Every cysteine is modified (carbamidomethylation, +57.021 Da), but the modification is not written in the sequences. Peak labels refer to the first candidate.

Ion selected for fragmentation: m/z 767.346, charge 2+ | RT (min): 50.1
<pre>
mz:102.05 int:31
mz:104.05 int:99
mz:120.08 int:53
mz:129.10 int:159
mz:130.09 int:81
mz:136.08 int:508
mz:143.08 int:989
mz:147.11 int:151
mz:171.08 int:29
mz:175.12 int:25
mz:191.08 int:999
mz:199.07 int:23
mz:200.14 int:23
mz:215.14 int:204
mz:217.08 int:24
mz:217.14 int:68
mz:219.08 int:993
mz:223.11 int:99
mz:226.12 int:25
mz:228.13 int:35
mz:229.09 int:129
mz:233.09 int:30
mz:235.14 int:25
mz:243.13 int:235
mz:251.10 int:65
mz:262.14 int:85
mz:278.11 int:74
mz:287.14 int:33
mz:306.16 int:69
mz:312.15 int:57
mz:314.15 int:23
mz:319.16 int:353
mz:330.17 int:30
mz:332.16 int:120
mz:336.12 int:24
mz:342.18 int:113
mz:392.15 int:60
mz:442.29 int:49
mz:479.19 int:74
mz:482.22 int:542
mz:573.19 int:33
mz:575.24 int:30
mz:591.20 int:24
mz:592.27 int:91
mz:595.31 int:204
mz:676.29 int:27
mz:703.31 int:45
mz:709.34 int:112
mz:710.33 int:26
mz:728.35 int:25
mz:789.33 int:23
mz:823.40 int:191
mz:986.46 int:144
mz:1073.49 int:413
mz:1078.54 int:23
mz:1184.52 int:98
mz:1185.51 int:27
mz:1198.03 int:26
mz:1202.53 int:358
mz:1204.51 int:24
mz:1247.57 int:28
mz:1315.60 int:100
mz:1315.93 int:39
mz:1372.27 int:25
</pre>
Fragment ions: 147.11 = y1, 262.14 = y2, 319.16 = y3, 482.22 = y4, 595.31 = y5, 709.34 = y6, 823.40 = y7, 986.46 = y8, 1073.49 = y9, 1202.53 = y10, 1315.60 = y11, 219.08 = b2, 332.16 = b3, 129.10 = y1-H2O, 130.09 = y1-NH3, 1184.52 = y10-H2O, 1185.51 = y10-NH3, 314.15 = b3-H2O, 191.08 = a2, 199.07 = int. ES-H2O, 200.14 = int. NL-CO, 215.14 = int. IE-CO, 217.08 = int. ES, 223.11 = int. SY-CO, 228.13 = int. NL, 229.09 = int. NN, 233.09 = int. SY-H2O, 243.13 = int. IE, 251.10 = int. SY, 278.11 = int. YN, 312.15 = int. IES-H2O, 330.17 = int. IES, 336.12 = int. YGD, 342.18 = int. NNL, 392.15 = int. YNN, 479.19 = int. SYNN, 102.05 = imm E, 104.05 = imm M, 136.08 = imm Y
Possible identities: {"SMIESYNNLYGDK": 0.99}
Modified residues: none; Formula: C66H100N16O24S; Monoisotopic mass: 1532.6817 Da; Intensity explained: 79%; Backbone bonds with an ion: 11 of 12; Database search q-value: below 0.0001; Measured neutral mass: 1532.677 Da

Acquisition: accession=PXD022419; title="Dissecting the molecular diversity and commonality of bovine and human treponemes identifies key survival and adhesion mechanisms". Conditions of this sample: material: cell pellet. The protease used was trypsin. Tandem mass spectra were obtained on Q Exactive.